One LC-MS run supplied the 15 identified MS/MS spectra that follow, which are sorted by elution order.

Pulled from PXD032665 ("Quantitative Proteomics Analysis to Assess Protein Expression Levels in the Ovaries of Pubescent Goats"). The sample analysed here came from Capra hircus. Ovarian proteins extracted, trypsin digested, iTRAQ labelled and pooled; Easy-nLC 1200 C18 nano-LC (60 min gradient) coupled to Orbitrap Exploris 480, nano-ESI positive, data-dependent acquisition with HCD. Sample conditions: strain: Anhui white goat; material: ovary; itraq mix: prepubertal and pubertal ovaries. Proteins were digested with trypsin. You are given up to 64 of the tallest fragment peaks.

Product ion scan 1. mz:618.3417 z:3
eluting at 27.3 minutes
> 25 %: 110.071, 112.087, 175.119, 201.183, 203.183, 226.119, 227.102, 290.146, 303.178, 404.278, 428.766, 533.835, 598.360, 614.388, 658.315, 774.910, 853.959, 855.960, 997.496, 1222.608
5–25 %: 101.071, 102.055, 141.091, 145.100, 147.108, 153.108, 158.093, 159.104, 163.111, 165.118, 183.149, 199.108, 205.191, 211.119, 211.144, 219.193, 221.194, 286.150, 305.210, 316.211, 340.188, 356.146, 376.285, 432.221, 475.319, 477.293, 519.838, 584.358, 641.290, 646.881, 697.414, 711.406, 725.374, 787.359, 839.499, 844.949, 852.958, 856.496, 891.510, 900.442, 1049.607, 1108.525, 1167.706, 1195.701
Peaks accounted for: 658.315 = y5, 175.119 = y1, 303.178 = y2, 598.360 = b8++, 404.278 = b1, 997.496 = y8, 1222.608 = y10, 614.388 = b3-NH3, 226.119 = internal-PQ, 533.835 = b7++, 428.766 = b5++, 112.087 = immonium R-NH3, 227.102 = internal-EP, 102.055 = immonium E, 432.221 = y3, 158.093 = y1-NH3, 477.293 = b6++, 641.290 = y5-NH3, 787.359 = y6, 711.406 = b10++, 1195.701 = b8, 101.071 = immonium Q, 183.149 = internal-PL-CO, 286.150 = y2-NH3, 316.211 = b3++, 475.319 = b2, 356.146 = internal-EPE, 900.442 = y7, 199.108 = internal-EP-CO, 725.374 = y12++, 340.188 = internal-PLE, 839.499 = b5-NH3, 211.144 = internal-PL, 646.881 = b9++, 376.285 = a1, 1108.525 = y9-NH3
Possible sequences:
#1 (+304.21)-VARPQPLEPEEQR (99%)

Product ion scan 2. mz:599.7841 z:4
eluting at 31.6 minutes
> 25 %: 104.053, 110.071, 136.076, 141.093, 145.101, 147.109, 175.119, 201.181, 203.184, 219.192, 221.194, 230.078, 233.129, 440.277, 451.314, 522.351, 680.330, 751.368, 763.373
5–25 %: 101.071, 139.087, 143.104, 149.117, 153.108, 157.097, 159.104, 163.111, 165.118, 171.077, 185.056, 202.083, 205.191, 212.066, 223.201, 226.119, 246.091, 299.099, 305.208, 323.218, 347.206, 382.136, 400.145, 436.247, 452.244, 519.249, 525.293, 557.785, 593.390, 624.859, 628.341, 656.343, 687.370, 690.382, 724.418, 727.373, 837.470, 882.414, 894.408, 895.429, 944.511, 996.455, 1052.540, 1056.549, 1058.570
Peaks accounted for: 451.314 = y1, 104.053 = immonium M, 136.076 = immonium Y, 751.368 = b6, 680.330 = b5, 687.370 = b6-CH4SO, 837.470 = y6, 452.244 = b1, 996.455 = b8, 101.071 = immonium Q, 882.414 = b7
Possible sequences:
#1 (+304.21)-M(+15.99)GGGGAMNMGDPYGSGGQK(+304.21) (90%)

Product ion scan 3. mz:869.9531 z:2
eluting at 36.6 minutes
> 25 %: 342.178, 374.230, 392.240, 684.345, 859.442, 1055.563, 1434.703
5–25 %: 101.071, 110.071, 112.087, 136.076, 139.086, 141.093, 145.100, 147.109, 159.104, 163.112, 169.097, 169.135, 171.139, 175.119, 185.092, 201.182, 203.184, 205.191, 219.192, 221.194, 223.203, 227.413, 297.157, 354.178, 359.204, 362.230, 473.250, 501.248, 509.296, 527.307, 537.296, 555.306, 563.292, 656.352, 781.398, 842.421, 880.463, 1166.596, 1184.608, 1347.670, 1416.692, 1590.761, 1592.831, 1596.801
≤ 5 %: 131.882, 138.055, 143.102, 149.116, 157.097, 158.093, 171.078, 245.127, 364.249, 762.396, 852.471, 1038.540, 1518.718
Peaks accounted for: 1055.563 = y10, 859.442 = y8, 392.240 = b1, 684.345 = b3, 342.178 = y3-NH3, 1347.670 = y12, 175.119 = y1, 297.157 = internal-PAQ, 555.306 = b2, 880.463 = b5, 1184.608 = y11, 781.398 = b4, 501.248 = internal-PAQGF, 527.307 = a2, 359.204 = y3, 842.421 = y8-NH3, 563.292 = y5, 656.352 = a3, 354.178 = internal-PAQG, 169.097 = internal-PA, 537.296 = b2-H2O, 1166.596 = y11-H2O, 136.076 = immonium Y, 112.087 = immonium R-NH3, 185.092 = internal-PS, 101.071 = immonium Q, 157.097 = internal-PS-CO, 1038.540 = y10-NH3, 852.471 = a5, 245.127 = y2-NH3, 762.396 = y7, 158.093 = y1-NH3, 364.249 = a1
Possible sequences:
#1 (+304.21)-SYEPVPAQGFPSR (99%)

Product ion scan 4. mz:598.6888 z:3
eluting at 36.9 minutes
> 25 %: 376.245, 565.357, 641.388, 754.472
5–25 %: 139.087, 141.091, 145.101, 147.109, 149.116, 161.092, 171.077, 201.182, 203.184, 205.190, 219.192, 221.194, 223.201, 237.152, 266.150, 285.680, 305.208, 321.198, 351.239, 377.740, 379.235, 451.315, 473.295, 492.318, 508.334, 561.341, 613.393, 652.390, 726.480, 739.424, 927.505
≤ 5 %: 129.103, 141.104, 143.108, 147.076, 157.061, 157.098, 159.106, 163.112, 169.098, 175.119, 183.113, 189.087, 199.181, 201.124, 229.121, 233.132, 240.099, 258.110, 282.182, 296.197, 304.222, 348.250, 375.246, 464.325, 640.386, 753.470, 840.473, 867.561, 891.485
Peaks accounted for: 376.245 = b1, 641.388 = b4, 754.472 = b5, 565.357 = y3, 379.235 = internal-PPAL, 652.390 = y4, 451.315 = y1, 266.150 = internal-PPA, 739.424 = y5, 508.334 = y2, 305.208 = whole tag, 171.077 = internal-ST-H2O, 492.318 = internal-PPALL, 927.505 = y7, 473.295 = b2, 726.480 = a5, 161.092 = internal-ST-CO, 613.393 = a4, 867.561 = b6, 840.473 = y6, 183.113 = internal-LS-H2O, 348.250 = a1, 189.087 = internal-ST, 169.098 = internal-PA, 282.182 = internal-PAL, 201.124 = internal-LS
Possible sequences:
#1 (+304.21)-APPALLSTSSGGK(+304.21) (99%)

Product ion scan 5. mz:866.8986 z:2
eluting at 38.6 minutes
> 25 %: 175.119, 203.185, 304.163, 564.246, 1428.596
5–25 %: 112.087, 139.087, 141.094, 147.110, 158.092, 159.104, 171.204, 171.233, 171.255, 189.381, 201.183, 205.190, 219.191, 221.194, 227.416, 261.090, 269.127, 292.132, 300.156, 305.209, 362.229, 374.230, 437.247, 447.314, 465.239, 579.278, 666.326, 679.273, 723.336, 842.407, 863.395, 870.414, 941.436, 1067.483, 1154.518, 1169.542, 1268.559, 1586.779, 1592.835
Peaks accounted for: 564.246 = y4, 175.119 = y1, 304.163 = y2, 863.395 = y7, 1268.559 = y11, 1067.483 = y9, 941.436 = b6, 465.239 = b1, 1154.518 = y10, 679.273 = y5, 870.414 = b5, 579.278 = b2, 261.090 = internal-ME, 437.247 = a1, 112.087 = immonium R-NH3, 158.092 = y1-NH3, 1169.542 = b8, 300.156 = internal-ALD, 723.336 = b4, 666.326 = b3, 292.132 = internal-SGF
Possible sequences:
#1 (+304.21)-C(+57.02)NSGFALDMEER (99%)

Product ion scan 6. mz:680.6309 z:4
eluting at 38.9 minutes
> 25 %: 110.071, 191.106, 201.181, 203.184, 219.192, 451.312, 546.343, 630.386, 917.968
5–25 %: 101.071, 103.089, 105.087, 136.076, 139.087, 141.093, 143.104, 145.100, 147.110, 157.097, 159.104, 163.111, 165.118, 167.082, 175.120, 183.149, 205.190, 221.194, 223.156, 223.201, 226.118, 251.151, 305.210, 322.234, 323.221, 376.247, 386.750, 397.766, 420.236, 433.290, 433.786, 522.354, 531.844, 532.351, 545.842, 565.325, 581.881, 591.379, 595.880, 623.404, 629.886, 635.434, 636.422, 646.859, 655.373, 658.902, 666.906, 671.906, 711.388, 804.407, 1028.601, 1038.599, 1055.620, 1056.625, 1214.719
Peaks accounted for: 110.071 = immonium H, 451.312 = y1, 917.968 = b10++, 804.407 = b8++, 522.354 = y2, 305.210 = whole tag, 420.236 = b1, 635.434 = y3, 136.076 = immonium Y, 565.325 = b4++, 646.859 = b5++, 386.750 = y4++
Possible sequences:
#1 (+304.21)-DYNK(+304.21)YEEGINIHLAK(+304.21) (99%)

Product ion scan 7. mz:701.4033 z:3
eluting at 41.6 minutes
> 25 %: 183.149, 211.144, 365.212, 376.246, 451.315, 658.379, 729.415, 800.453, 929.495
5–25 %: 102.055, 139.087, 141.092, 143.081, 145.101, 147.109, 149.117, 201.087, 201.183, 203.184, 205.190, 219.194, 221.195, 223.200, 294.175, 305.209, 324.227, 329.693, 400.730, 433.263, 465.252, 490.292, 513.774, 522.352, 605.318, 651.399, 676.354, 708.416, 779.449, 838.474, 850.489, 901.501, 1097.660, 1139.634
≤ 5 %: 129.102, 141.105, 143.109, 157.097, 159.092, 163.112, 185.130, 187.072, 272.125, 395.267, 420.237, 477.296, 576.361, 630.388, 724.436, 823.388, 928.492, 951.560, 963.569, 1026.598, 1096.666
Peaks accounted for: 929.495 = b8, 729.415 = b6, 658.379 = b5, 211.144 = internal-PL, 183.149 = internal-PL-CO, 800.453 = b7, 451.315 = y1, 376.246 = b1, 708.416 = y4, 522.352 = y2, 490.292 = b3, 850.489 = y6, 102.055 = immonium E, 779.449 = y5, 305.209 = whole tag, 1139.634 = b10, 324.227 = internal-PLL, 201.087 = internal-AE, 433.263 = b2, 901.501 = a8, 651.399 = y3, 143.081 = internal-AA, 963.569 = y7, 630.388 = a5, 272.125 = internal-AAE, 187.072 = internal-GE
Possible sequences:
#1 (+304.21)-AGGPAAAEPLLAAGEAK(+304.21) (99%)

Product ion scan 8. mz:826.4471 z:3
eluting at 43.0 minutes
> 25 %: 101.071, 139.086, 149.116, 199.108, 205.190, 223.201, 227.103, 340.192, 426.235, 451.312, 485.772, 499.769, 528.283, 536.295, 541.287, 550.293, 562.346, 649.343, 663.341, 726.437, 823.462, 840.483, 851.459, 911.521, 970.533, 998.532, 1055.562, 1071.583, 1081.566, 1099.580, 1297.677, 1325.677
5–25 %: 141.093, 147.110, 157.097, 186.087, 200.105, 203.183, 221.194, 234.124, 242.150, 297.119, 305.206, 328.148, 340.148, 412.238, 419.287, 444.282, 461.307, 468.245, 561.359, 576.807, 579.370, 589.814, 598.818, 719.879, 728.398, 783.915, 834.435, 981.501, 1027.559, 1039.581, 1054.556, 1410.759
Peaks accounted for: 663.341 = b9++, 227.103 = internal-PE, 550.293 = b7++, 451.312 = y1, 1071.583 = a7, 851.459 = b5, 499.769 = b6++, 1081.566 = b7-H2O, 426.235 = b5++, 541.287 = b7-H2O++, 1099.580 = b7, 199.108 = internal-TP, 1325.677 = b9, 1297.677 = a9, 562.346 = y2-NH3, 726.437 = y3, 998.532 = b6, 101.071 = immonium Q, 823.462 = y4-NH3, 970.533 = a6, 911.521 = y5, 840.483 = y4, 412.238 = y4-NH3++, 579.370 = y2, 719.879 = b10++, 834.435 = b5-NH3, 561.359 = y2-H2O, 598.818 = b8++, 468.245 = internal-PELQ, 242.150 = internal-LQ, 461.307 = b1, 783.915 = b11++, 186.087 = internal-AN, 589.814 = b8-H2O++, 1039.581 = y6, 981.501 = b6-NH3, 328.148 = internal-TPE
Possible sequences:
#1 (+304.21)-RFGGEFTPELQANFQK(+304.21) (99%)

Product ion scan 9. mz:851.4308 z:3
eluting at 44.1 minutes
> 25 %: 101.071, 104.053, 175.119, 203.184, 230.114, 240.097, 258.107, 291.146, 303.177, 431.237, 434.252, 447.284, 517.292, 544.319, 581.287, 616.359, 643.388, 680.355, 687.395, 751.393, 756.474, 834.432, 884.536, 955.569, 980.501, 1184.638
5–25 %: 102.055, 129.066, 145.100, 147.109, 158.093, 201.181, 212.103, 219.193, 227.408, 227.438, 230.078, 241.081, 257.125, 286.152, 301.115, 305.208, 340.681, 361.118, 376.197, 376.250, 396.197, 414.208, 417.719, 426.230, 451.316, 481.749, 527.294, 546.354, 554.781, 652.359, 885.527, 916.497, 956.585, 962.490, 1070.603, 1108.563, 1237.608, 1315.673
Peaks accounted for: 544.319 = y4, 581.287 = b2, 751.393 = b4, 680.355 = b3, 643.388 = y5, 434.252 = b1, 756.474 = y6, 101.071 = immonium Q, 175.119 = y1, 955.569 = y8, 431.237 = y3, 687.395 = b4-CH4SO, 980.501 = b6, 240.097 = internal-QE-H2O, 104.053 = immonium M, 303.177 = y2, 884.536 = y7, 834.432 = b5-H2O, 258.107 = internal-QE, 230.114 = internal-TQ, 517.292 = b2-CH4SO, 616.359 = b3-CH4SO, 1184.638 = y10, 652.359 = a3, 286.152 = y2-NH3, 212.103 = internal-TQ-H2O, 158.093 = y1-NH3, 1070.603 = y9, 1315.673 = y11, 257.125 = internal-QQ, 1237.608 = b8, 361.118 = internal-MND, 1108.563 = b7, 230.078 = internal-ND, 301.115 = internal-NDA, 102.055 = immonium E, 962.490 = b6-H2O, 414.208 = y3-NH3, 527.294 = y4-NH3
Possible sequences:
#1 (+304.21)-EM(+15.99)VATQQEMNDAQLVLQQR (99%)

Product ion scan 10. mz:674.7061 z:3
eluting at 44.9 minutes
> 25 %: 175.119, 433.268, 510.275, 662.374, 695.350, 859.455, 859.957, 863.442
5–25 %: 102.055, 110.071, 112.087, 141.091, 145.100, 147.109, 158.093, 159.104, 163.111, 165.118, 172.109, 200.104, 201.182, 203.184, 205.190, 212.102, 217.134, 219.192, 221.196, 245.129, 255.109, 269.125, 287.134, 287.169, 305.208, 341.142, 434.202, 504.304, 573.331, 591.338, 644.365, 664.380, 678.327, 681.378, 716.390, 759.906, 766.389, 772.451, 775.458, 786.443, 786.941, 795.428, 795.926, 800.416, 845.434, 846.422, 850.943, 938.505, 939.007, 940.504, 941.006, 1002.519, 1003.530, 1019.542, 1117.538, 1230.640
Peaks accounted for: 175.119 = y1, 863.442 = y7, 510.275 = y8++, 433.268 = b1, 662.374 = b4, 695.350 = y5, 112.087 = immonium R-NH3, 775.458 = b5, 795.926 = y14++ isotope, 1117.538 = y9-NH3, 795.428 = y14++, 1003.530 = y8-NH3 isotope, 1002.519 = y8-NH3, 158.093 = y1-NH3, 678.327 = y5-NH3, 217.134 = internal-PF-CO, 245.129 = internal-PF, 759.906 = y13++, 504.304 = b2, 591.338 = b3, 1230.640 = y10-NH3, 786.941 = b12++ isotope, 846.422 = y7-NH3, 766.389 = y6, 573.331 = b3-H2O, 664.380 = b10++, 102.055 = immonium E, 287.134 = y2-NH3, 1019.542 = y8, 434.202 = y3-NH3, 644.365 = b4-H2O, 716.390 = y12++, 786.443 = b12++, 845.434 = y7-H2O
Possible sequences:
#1 (+304.21)-QASALIDRPAPFFER (99%)

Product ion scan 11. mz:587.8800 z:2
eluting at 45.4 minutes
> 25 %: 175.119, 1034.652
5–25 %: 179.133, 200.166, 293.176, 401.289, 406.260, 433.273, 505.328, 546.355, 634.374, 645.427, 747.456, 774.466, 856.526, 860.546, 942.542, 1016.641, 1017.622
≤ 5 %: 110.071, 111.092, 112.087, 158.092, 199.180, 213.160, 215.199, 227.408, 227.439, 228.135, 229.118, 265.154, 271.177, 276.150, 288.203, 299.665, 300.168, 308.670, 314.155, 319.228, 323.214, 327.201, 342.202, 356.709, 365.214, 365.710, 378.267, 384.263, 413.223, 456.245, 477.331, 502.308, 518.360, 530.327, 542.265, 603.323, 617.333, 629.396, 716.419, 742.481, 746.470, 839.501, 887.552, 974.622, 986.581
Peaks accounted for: 175.119 = y1, 774.466 = b4, 546.355 = b2, 401.289 = y3, 433.273 = b1, 645.427 = b3, 271.177 = y2-NH3, 629.396 = y5, 742.481 = y6, 518.360 = a2, 887.552 = b5, 158.092 = y1-NH3, 288.203 = y2, 112.087 = immonium R-NH3, 746.470 = a4, 530.327 = y4, 342.202 = internal-IVE, 384.263 = y3-NH3
Possible sequences:
#1 (+304.21)-QIVELIR (90%)

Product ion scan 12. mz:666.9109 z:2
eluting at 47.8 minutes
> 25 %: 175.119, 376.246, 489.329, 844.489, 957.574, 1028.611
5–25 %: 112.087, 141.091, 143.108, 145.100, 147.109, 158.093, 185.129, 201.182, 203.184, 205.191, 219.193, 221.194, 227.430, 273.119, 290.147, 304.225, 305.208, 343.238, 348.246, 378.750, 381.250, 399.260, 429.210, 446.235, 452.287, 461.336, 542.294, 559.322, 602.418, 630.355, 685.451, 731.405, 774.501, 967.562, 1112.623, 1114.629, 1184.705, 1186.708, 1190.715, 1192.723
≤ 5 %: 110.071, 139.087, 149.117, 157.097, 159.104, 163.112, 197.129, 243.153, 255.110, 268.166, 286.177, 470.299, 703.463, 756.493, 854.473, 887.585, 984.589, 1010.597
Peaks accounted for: 175.119 = y1, 376.246 = b1, 957.574 = y9, 844.489 = y8, 489.329 = b2, 731.405 = y7, 273.119 = y2-NH3, 630.355 = y6, 602.418 = b3, 446.235 = y4, 774.501 = b5, 112.087 = immonium R-NH3, 559.322 = y5, 461.336 = a2, 158.093 = y1-NH3, 685.451 = b4-H2O, 542.294 = y5-NH3, 399.260 = internal-IITA, 290.147 = y2, 429.210 = y4-NH3, 185.129 = internal-AL, 703.463 = b4, 268.166 = internal-ITA-H2O, 157.097 = internal-GV, 286.177 = internal-ITA, 756.493 = b5-H2O, 887.585 = b6
Possible sequences:
#1 (+304.21)-AIITALGVDR (99%)

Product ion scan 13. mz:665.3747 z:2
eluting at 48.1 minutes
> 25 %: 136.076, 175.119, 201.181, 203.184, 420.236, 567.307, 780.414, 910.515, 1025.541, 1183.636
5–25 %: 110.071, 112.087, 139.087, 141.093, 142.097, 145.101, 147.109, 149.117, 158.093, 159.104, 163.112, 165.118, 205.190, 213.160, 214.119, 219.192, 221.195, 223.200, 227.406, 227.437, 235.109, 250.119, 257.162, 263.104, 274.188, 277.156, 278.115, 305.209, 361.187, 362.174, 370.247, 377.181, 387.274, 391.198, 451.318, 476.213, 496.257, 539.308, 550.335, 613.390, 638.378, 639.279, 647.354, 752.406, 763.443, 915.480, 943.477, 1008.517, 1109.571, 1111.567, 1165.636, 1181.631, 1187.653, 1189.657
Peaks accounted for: 175.119 = y1, 910.515 = y7, 420.236 = b1, 780.414 = b4, 136.076 = immonium Y, 567.307 = b2, 943.477 = b5, 257.162 = y2-NH3, 158.093 = y1-NH3, 391.198 = internal-NYL, 274.188 = y2, 763.443 = y6, 278.115 = internal-NY, 250.119 = internal-NY-CO, 387.274 = y3, 370.247 = y3-NH3, 214.119 = internal-VN, 361.187 = internal-FVN, 647.354 = y5-NH3, 539.308 = a2, 550.335 = y4, 377.181 = internal-VNY, 112.087 = immonium R-NH3, 213.160 = internal-LV, 638.378 = a3, 277.156 = internal-YL
Possible sequences:
#1 (+304.21)-DFVNYLVR (99%)

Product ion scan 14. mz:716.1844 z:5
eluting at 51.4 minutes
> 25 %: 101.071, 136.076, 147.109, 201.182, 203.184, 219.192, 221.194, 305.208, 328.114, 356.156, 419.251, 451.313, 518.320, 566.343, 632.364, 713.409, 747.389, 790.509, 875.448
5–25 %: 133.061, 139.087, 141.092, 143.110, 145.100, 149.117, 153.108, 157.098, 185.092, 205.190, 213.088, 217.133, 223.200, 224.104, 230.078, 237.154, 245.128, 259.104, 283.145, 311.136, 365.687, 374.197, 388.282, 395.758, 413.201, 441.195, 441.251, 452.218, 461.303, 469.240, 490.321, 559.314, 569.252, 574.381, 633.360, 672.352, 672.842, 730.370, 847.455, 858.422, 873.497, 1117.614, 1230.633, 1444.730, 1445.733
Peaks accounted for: 419.251 = b1, 136.076 = immonium Y, 875.448 = b5, 566.343 = y2, 451.313 = y1, 518.320 = b2, 328.114 = internal-PDD, 747.389 = b4, 713.409 = y3, 305.208 = whole tag, 356.156 = internal-PSGN, 790.509 = internal-PFLK(+304.21), 632.364 = b3, 101.071 = immonium Q, 469.240 = internal-PSGNL, 245.128 = internal-PF, 217.133 = internal-PF-CO, 1117.614 = y6, 490.321 = a2, 230.078 = internal-ND, 157.098 = internal-PS-CO, 569.252 = internal-PDDIQ, 185.092 = internal-PS, 858.422 = b5-NH3, 259.104 = internal-SGN, 283.145 = internal-YF-CO, 1445.733 = y9 isotope, 1444.730 = y9, 1230.633 = b17++, 441.195 = internal-PDDI, 847.455 = a5, 559.314 = y6++, 311.136 = internal-YF, 213.088 = internal-PD, 730.370 = b4-NH3
Possible sequences:
#1 (+304.21)-NVNDQPSGNLPFLK(+304.21)PDDIQYFDK(+304.21) (90%)

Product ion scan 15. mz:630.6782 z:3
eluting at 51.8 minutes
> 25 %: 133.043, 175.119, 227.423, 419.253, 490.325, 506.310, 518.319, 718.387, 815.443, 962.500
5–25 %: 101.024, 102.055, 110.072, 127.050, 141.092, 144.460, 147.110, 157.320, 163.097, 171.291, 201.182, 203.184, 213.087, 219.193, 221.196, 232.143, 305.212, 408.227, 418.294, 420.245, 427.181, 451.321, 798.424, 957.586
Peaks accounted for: 518.319 = b2, 419.253 = b1, 815.443 = y7, 506.310 = y4, 718.387 = y6, 133.043 = immonium C(cam), 175.119 = y1, 490.325 = a2, 962.500 = b6, 408.227 = y7++, 213.087 = internal-PD, 305.212 = whole tag, 798.424 = y7-NH3
Possible sequences:
#1 (+304.21)-NVLC(+57.02)GNIPPDLFAR (99%)